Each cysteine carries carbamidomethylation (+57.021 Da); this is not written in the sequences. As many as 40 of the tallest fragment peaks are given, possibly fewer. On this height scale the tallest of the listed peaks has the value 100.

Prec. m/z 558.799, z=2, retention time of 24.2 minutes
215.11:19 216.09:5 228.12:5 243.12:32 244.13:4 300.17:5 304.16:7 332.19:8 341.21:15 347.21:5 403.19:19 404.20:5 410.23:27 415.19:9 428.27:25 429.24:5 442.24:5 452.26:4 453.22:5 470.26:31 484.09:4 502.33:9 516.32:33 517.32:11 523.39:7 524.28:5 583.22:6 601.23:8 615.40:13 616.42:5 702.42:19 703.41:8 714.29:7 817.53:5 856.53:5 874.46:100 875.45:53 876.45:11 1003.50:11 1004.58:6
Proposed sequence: IEGDSVIVER (very high)
Calculated monoisotopic mass: 1115.5823 Da; Share of listed intensity explained: 71%; Bond coverage: 8 of 9; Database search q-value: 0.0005
Assignments: y2 at 304.16; y3 at 403.19; y4 at 516.32; y5 at 615.40; y6 at 702.42; y7 at 817.53; y8 at 874.46; y9 at 1003.50; b2 at 243.12; b3 at 300.17; b4 at 415.19; b6 at 601.23; b7 at 714.29; y8-H2O at 856.53; b5-H2O at 484.09; b6-H2O at 583.22; a2 at 215.11; y9²⁺ or b5 at 502.33; y3+i at 404.20; y4+i at 517.32; y5+i at 616.42; y6+i at 703.41; y8+i at 875.45; y9+i at 1004.58

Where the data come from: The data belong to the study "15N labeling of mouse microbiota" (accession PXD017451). Conditions of this sample: organism: Mus musculus gut microbiota; material: stool; treatment: 15N-labelled diet; mixture: labelled sample plus unlabelled day 0 reference. Protease: trypsin. Mass spectrometer: LTQ Orbitrap Elite. Fragmentation method: CID. Fragment m/z values are accurate only to about 0.5.